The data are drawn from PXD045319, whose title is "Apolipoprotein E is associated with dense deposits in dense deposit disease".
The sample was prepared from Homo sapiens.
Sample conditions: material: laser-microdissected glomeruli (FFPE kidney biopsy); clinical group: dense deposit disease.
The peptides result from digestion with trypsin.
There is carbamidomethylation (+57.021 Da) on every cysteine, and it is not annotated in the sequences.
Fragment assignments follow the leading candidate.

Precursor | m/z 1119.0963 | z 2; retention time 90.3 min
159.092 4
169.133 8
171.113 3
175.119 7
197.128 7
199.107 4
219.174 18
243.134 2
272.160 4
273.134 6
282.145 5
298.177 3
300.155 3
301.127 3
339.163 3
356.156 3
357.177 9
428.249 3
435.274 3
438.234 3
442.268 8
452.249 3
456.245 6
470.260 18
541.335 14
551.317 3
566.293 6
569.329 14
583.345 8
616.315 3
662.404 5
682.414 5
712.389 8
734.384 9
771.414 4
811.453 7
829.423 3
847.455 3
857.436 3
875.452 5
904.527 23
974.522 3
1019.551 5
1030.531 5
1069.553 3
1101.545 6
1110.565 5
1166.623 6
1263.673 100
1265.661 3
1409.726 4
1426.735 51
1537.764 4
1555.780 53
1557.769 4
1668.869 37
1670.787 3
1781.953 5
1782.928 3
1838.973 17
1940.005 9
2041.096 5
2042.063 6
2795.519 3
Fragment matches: y1 175.119, y3 435.274, y5 662.404, y7 904.527, y8 1019.551, y9 1166.623, y10 1263.673, y11 1426.735, y12 1555.780, y13 1668.869, y14 1781.953, y15 1838.973, y16 1940.005, y18(2+) 1069.553, b2 197.128, b3 298.177, b5 456.245, b6 569.329, b7 682.414, b8 811.453, b9 974.522, y11-NH3 1409.726, y12-H2O 1537.764, b5-H2O 438.234, b6-H2O 551.317, b14-H2O 1557.769, a2 169.133, a5 428.249, a6 541.335, internal GI 171.113, internal PT 199.107, internal IE 243.134, internal TGI 272.160, internal PTT-H2O 282.145, internal PTT 300.155, internal LEN 357.177, internal LENI 470.260, internal PTTGII 583.345
Peptide matches:
1) VPTTGIIEYPFDLENIIFR (prob. 0.99)
PTMs: none; Error: +0.0 ppm; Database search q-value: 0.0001; Neutral mass: 2236.178 Da; Residues the ladder does not order: L13-E14, N15-I16, I17-F18